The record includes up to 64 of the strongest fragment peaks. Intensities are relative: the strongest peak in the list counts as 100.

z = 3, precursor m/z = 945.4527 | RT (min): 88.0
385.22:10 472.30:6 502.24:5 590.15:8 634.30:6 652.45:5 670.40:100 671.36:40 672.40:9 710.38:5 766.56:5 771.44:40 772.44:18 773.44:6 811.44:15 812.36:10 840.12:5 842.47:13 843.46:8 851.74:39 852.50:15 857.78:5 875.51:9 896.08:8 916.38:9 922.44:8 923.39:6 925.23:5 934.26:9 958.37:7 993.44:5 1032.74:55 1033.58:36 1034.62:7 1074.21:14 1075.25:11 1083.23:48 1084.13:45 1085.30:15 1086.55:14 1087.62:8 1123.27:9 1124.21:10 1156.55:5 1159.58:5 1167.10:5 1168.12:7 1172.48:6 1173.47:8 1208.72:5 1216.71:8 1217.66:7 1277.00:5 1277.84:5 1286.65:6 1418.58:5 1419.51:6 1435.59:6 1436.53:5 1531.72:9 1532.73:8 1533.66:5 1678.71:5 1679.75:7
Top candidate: unidentified
Measured neutral mass: 2833.336 Da

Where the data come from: Sample: Mus musculus. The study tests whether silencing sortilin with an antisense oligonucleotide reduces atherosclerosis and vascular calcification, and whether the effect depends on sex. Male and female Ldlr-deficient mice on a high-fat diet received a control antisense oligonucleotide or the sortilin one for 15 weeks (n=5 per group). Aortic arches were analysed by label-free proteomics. Recorded for this sample: material: aortic arch; genotype: Ldlr knockout; medium: high-fat diet; time: 15 weeks of treatment; treatment: control antisense oligonucleotide (ASO-CT). The digesting enzyme was trypsin. Fragmentation by CID; spectra measured on Orbitrap Fusion Lumos. Fragment masses are of low resolution, good to about 0.5 m/z.